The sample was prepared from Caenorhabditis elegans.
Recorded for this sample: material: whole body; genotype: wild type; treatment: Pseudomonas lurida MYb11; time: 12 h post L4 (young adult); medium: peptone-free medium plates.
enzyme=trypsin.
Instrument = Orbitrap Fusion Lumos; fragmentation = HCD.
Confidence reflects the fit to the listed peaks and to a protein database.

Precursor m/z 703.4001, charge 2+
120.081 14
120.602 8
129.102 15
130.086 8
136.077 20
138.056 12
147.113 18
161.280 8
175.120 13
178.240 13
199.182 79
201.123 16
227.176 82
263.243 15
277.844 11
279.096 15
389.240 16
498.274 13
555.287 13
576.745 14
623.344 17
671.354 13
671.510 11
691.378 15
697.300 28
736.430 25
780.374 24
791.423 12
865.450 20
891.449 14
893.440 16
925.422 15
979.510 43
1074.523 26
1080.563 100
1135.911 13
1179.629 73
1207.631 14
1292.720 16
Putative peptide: ILVTNELSFLEK
Chance of being right: 99%
Not ruled out: none found
Calculated mass: 1404.7864 Da | Precursor error: -0.6 ppm | Matched intensity: 58% | Bonds covered: 8 of 11 | Protein's organism: Caenorhabditis elegans
Marked peaks: y1 147.11 | y3 389.24 | y5 623.34 | y6 736.43 | y8 979.51 | y9 1080.56 | y10 1179.63 | y11 1292.72 | b2 227.18 | y1-H2O 129.10 | y1-NH3 130.09 | a2 199.18 | VT internal 201.12 | Imm-F 120.08